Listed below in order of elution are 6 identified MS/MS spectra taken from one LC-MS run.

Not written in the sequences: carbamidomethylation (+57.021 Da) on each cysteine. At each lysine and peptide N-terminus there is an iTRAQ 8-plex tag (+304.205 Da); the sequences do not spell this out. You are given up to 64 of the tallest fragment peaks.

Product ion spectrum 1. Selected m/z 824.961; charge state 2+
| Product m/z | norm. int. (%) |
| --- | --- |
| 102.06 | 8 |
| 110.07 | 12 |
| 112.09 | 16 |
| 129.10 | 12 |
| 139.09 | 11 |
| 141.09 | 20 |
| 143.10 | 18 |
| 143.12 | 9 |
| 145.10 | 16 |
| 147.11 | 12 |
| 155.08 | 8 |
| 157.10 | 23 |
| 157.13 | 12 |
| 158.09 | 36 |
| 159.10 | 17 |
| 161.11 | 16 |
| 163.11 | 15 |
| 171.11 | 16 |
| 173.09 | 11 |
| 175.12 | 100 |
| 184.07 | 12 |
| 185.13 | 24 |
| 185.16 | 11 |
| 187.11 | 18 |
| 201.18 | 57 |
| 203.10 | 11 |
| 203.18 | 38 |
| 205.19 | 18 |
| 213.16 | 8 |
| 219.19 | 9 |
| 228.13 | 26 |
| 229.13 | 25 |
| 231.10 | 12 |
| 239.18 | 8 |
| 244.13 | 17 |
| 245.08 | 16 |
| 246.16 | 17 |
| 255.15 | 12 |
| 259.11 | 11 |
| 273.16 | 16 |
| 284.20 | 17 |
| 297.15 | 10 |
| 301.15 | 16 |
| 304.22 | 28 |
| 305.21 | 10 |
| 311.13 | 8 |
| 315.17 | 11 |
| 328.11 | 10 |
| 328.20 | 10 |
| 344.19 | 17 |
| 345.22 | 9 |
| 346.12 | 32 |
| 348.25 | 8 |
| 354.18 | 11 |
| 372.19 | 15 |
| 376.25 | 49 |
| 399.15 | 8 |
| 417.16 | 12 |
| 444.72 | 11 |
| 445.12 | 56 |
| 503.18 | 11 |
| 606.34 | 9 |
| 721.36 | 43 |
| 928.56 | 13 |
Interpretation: ATEDVGSGVALVAR
Assignment confidence: 90%
Competing matches: nothing close
Calculated mass: 1647.9099 Da | Order taken from the database: T2-E3, V5-L11
Assignments:
175.12	y1
246.16	y2
345.22	y3
928.56	y10
376.25	b1
606.34	b3
721.36	b4
158.09	y1-NH3
229.13	y2-NH3
328.20	y3-NH3
348.25	a1
228.13	GVA internal
244.13	VGS internal
284.20	VAL internal
301.15	VGSG internal
315.17	SGVA internal
328.11	TED-H2O internal
346.12	TED internal
102.06	Imm-E
112.09	Imm-R-NH3
305.21	tag ion

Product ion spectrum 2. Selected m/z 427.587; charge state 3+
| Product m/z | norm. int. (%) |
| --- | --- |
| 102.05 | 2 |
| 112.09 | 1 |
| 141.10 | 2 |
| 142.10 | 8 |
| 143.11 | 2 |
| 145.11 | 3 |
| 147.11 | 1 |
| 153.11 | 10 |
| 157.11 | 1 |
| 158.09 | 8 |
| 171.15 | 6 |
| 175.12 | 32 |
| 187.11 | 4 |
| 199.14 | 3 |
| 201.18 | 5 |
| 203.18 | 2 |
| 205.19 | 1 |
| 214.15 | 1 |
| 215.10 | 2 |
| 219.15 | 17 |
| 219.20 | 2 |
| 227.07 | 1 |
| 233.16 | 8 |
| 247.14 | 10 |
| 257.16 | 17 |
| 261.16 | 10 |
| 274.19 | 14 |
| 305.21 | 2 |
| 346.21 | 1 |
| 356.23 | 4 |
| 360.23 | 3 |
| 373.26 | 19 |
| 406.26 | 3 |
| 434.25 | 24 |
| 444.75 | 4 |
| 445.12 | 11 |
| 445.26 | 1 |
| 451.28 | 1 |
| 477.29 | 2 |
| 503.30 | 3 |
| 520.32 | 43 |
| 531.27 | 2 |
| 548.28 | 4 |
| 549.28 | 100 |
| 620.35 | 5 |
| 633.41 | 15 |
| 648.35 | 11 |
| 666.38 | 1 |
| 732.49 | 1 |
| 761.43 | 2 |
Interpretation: EDVLFVVR
Assignment confidence: 99%
Competing matches: nothing close
Calculated mass: 1279.7443 Da | Order taken from the database: none
Assignments:
175.12	y1
274.19	y2
373.26	y3
520.32	y4
633.41	y5
732.49	y6
434.25	b1
549.28	b2
648.35	b3
761.43	b4
157.11	y1-H2O
158.09	y1-NH3
257.16	y2-NH3
356.23	y3-NH3
503.30	y4-NH3
531.27	b2-H2O
406.26	a1
620.35	a3
171.15	VV-CO internal
187.11	DV-CO internal
199.14	VV internal
215.10	DV internal
219.15	FV-CO internal
233.16	LF-CO internal
247.14	FV internal
261.16	LF internal
346.21	FVV internal
360.23	VLF internal
102.05	Imm-E
112.09	Imm-R-NH3
305.21	tag ion

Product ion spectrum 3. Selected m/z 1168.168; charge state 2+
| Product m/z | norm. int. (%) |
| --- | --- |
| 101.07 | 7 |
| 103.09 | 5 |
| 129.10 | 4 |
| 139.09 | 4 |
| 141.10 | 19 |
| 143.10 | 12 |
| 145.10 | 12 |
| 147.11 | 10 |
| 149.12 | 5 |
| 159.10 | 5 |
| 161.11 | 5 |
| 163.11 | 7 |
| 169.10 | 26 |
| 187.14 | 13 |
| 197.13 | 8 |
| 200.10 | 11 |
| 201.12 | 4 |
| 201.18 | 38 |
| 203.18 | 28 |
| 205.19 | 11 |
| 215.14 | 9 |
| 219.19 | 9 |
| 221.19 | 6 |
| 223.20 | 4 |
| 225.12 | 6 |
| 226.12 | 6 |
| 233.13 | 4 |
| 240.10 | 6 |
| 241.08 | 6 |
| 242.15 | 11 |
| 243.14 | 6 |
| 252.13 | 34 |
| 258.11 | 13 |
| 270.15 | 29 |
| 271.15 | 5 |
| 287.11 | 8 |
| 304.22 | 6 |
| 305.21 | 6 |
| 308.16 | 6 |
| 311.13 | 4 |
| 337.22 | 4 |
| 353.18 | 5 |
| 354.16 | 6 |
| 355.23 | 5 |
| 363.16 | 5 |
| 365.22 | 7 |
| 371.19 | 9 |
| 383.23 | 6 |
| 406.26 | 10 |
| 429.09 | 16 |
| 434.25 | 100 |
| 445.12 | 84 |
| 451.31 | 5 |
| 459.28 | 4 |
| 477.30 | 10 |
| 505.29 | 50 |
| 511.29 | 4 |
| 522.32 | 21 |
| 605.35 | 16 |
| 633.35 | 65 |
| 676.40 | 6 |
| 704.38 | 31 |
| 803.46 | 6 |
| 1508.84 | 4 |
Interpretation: EAQAVPATLQELEVTK
Assignment confidence: 90%
Competing matches: nothing close
Calculated mass: 2334.3256 Da | Order taken from the database: P6-T15
Assignments:
451.31	y1
434.25	b1
505.29	b2
633.35	b3
704.38	b4
803.46	b5
406.26	a1
477.30	a2
605.35	a3
676.40	a4
252.13	PAT-H2O internal
270.15	PAT internal
353.18	LQE-H2O internal
371.19	LQE internal
383.23	PATL internal
511.29	PATLQ internal
101.07	Imm-Q
305.21	tag ion
271.15	PAT internal 13C

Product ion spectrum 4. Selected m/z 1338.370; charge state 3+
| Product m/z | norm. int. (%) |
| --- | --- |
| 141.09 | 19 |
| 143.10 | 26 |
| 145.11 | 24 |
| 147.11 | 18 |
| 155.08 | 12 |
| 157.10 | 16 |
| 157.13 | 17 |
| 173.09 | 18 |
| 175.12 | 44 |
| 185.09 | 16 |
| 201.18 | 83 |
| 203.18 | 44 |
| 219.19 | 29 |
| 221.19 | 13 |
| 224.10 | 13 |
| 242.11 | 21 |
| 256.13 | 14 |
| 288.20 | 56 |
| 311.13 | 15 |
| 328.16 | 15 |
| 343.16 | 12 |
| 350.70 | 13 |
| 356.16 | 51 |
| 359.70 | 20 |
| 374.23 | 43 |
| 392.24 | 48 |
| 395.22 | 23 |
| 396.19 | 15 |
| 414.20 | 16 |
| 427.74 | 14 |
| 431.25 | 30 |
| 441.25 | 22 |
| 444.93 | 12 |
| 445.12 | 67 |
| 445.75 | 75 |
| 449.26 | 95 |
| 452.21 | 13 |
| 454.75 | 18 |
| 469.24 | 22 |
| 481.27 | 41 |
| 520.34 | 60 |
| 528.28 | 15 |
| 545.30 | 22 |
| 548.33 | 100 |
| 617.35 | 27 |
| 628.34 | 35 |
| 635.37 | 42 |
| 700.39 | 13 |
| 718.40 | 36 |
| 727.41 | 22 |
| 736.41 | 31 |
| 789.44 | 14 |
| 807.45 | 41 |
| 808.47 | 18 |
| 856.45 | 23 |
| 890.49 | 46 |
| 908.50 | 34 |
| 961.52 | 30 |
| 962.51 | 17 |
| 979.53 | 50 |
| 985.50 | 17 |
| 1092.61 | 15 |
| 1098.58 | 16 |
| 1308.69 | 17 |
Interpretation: SGVSTATAITDIPSGNLAGSGEAGKLEEVM(ox)QELR
Assignment confidence: 90%
Competing matches: nothing close
Calculated mass: 4012.0884 Da | Order taken from the database: T10-D11, I12-M30, Q31-E32
Assignments:
175.12	y1
288.20	y2
545.30	y4
392.24	b1
449.26	b2
548.33	b3
635.37	b4
736.41	b5
807.45	b6
908.50	b7
979.53	b8
1092.61	b9
1308.69	b11
528.28	y4-NH3
628.34	y5-CH4SO
727.41	y6-CH4SO
856.45	y7-CH4SO
452.21	y7-NH3²⁺
985.50	y8-CH4SO
1098.58	y9-CH4SO
431.25	b2-H2O
617.35	b4-H2O
718.40	b5-H2O
789.44	b6-H2O
890.49	b7-H2O
961.52	b8-H2O
520.34	a3
155.08	TA-H2O internal
157.10	GV internal
173.09	TA internal
185.09	PS internal
224.10	PSG-H2O internal
242.11	PSG internal
356.16	PSGN internal
469.24	PSGNL internal
962.51	b8-H2O 13C

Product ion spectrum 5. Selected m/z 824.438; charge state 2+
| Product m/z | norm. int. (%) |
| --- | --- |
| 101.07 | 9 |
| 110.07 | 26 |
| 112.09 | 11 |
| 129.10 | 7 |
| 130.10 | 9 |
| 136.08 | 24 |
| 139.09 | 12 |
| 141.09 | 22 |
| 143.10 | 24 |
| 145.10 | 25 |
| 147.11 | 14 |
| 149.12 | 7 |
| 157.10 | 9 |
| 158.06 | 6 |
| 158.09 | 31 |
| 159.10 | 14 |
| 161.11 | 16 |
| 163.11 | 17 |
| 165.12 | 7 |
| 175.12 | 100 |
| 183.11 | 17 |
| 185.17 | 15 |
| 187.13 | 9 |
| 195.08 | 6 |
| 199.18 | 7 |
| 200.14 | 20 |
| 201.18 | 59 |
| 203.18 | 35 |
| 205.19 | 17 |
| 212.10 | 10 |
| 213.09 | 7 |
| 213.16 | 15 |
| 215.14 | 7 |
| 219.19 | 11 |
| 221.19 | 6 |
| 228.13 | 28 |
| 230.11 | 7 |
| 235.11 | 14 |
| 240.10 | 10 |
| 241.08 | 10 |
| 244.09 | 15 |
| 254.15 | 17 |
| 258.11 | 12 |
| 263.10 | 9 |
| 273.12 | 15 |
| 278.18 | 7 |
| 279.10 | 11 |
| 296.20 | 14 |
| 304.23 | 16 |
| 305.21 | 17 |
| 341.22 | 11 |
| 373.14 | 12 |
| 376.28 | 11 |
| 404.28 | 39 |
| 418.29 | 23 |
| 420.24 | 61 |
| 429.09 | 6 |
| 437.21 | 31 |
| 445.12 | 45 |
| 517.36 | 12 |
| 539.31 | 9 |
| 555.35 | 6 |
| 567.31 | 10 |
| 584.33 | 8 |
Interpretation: VLVM(ox)AVYDFDR
Assignment confidence: 90%
Competing matches: nothing close
Calculated mass: 1646.8645 Da | Order taken from the database: V3-D8, F9-D10
Assignments:
175.12	y1
437.21	y3
404.28	b1
517.36	b2
158.09	y1-NH3
273.12	y2-NH3
376.28	a1
112.09	Imm-R-NH3
136.08	Imm-Y
305.21	tag ion

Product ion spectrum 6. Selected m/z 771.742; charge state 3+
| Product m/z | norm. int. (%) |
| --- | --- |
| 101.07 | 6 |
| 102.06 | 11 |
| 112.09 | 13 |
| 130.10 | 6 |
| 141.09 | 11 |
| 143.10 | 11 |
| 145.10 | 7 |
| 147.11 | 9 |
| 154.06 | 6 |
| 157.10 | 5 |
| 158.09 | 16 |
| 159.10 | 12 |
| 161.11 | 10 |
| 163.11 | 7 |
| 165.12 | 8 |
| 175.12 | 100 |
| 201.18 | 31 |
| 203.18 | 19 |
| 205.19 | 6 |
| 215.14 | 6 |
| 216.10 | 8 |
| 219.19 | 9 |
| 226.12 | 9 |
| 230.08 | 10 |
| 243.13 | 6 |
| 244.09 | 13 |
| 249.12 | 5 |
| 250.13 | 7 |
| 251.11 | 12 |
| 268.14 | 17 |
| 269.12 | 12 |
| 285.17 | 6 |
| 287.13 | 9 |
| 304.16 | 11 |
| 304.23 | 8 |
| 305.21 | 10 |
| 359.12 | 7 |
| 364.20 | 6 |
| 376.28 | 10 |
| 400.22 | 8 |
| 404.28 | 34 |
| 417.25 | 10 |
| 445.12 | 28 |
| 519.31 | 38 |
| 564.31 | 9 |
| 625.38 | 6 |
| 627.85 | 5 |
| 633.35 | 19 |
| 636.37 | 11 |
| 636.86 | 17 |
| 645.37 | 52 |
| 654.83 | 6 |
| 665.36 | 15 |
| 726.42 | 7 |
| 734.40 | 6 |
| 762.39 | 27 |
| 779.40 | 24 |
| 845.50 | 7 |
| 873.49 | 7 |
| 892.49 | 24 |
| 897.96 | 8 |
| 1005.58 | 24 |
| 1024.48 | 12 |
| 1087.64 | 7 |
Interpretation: VDNEFDQRLLNTFLER
Assignment confidence: 99%
Competing matches: nothing close
Calculated mass: 2312.2068 Da | Order taken from the database: F5-D6, Q7-R8
Assignments:
175.12	y1
304.16	y2
417.25	y3
564.31	y4
665.36	y5
779.40	y6
892.49	y7
1005.58	y8
645.37	y10²⁺
897.96	y14²⁺
404.28	b1
519.31	b2
633.35	b3
762.39	b4
1024.48	b6
654.83	b8²⁺
158.09	y1-NH3
287.13	y2-NH3
400.22	y3-NH3
636.37	y10-H2O²⁺
636.86	y10-NH3²⁺
376.28	a1
734.40	a4
215.14	LE-CO internal
216.10	NT internal
230.08	DN internal
243.13	LE internal
244.09	NE internal
249.12	TF internal
285.17	QR internal
359.12	DNE internal
101.07	Imm-Q
102.06	Imm-E
112.09	Imm-R-NH3
305.21	tag ion

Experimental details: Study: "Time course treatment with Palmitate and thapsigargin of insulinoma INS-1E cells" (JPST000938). The sample analysed here came from Rattus rattus. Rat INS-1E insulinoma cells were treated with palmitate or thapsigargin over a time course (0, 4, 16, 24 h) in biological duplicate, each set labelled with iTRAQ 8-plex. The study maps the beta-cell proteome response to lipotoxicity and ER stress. Enzyme: trypsin. These are HCD spectra acquired on LTQ Orbitrap Velos.